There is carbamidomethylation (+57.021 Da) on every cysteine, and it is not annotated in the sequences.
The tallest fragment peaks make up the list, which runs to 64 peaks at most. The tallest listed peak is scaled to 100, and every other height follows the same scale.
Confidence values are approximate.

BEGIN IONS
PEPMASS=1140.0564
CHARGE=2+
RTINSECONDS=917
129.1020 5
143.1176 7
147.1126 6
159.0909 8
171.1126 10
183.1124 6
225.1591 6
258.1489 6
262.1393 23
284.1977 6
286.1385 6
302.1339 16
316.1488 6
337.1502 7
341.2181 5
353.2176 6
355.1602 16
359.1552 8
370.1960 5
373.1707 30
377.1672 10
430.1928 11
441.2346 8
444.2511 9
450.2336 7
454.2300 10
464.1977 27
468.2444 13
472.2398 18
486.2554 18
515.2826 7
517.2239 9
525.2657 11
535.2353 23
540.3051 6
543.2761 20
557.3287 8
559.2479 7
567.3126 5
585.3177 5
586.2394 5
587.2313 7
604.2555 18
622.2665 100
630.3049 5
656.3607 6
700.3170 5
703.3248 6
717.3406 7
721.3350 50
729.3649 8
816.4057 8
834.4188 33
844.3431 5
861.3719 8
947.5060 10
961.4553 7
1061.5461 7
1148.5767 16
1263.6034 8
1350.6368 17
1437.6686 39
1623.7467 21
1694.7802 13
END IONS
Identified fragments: {"147.1126": "y1 +K", "262.1393": "y2 +D", "377.1672": "y3 +D", "464.1977": "y4 +S", "535.2353": "y5 +A", "622.2665": "y6 +S", "721.3350": "y7 +V", "834.4188": "y8 +L", "947.5060": "y9 +L", "1061.5461": "y10 +N", "1148.5767": "y11 +S", "1263.6034": "y12 +D", "1350.6368": "y13 +S", "1437.6686": "y14 +S", "1623.7467": "y15 +W", "1694.7802": "y16 +A", "171.1126": "b2 +LG", "284.1977": "b3 +I", "486.2554": "b5 +SD", "585.3177": "b6 +V", "656.3607": "b7 +A", "129.1020": "y1-H2O", "359.1552": "y3-H2O", "517.2239": "y5-H2O", "604.2555": "y6-H2O", "703.3248": "y7-H2O", "816.4057": "y8-H2O", "353.2176": "b4-H2O", "468.2444": "b5-H2O", "567.3126": "b6-H2O", "143.1176": "a2", "557.3287": "a6", "286.1385": "int. DVA", "302.1339": "int. SDV", "316.1488": "int. ISD", "341.2181": "int. NLL", "373.1707": "int. GISD", "430.1928": "int. DSNL", "159.0909": "immonium W"}
Proposed peptide: LGISDVAWSSDSNLLVSASDDK
Confidence: very strong, 99%
PTMs: none; Elemental formula: C97H155N25O38; Calculated monoisotopic mass: 2278.0965 Da; Error: +0.8 ppm; Share of listed intensity explained: 75%; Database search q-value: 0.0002; Measured neutral mass: 2278.098 Da

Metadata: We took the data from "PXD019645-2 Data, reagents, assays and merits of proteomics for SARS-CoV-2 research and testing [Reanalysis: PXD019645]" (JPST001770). The digest was prepared with trypsin. Mass spectrometer: Orbitrap Fusion Lumos.